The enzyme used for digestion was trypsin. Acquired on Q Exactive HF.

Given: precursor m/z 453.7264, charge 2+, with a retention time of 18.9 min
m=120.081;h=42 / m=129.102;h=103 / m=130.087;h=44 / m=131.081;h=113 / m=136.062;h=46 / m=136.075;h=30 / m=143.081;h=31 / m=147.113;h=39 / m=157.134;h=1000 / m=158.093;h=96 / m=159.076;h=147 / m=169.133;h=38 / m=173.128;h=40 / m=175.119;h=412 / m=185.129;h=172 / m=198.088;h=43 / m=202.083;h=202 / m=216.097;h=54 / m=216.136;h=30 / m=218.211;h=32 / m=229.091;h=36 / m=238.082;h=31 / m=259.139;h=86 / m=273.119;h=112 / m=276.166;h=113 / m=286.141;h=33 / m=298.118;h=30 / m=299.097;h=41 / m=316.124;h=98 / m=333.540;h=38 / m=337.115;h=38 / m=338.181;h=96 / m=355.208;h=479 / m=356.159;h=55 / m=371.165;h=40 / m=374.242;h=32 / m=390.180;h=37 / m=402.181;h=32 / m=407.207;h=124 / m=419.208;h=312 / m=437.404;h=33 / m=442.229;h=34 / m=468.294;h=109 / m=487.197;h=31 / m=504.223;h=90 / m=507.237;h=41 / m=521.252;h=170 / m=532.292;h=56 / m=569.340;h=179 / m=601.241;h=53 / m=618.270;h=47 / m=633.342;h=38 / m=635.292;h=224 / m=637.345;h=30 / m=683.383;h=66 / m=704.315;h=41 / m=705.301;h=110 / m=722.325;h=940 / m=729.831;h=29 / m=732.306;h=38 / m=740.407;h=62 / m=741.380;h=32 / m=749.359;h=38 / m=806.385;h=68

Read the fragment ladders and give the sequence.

The uncharged mass of the precursor at m/z 453.7264 (2+) is 905.438 Da.

Reading the y ions from the C-terminus, with water plus a proton (19.018) as the start:
y1 175.119: +156.101 = R
y2 276.166: +101.047 = T
y3 407.207: +131.041 = M
y4 521.252: +114.045 = N
y5 635.292: +114.040 = N
y6 722.325: +87.033 = S
Remainder from the last y ion to MH+: 184.12 = a mass that would fit A + L/I

The steps fix (184.12 Da)SNNMTR, where a mass stands for residues that they leave open.

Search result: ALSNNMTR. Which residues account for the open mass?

184.12 = AL (calculated 184.121)
Whole peptide: calculated 905.439 Da, measured 905.438.

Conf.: 99%
Marked peaks:
a2: 157.134
y1-NH3: 158.093
y1: 175.119
b2: 185.129
SN internal: 202.083
NN internal: 229.091
y2-NH3: 259.139
y2: 276.166
SNN internal: 316.124
y3-NH3: 390.180
y3: 407.207
y4-NH3: 504.223
y4: 521.252
y5-NH3: 618.270
y5: 635.292
y6-H2O: 704.315
y6-NH3: 705.301
y6: 722.325
Probable co-eluting peptide: TGNTLPM[Oxidation]R, 2+, precursor 453.23. Ions: b2 159.076, b3 273.119, y3 419.208, y4 532.292, y5 633.342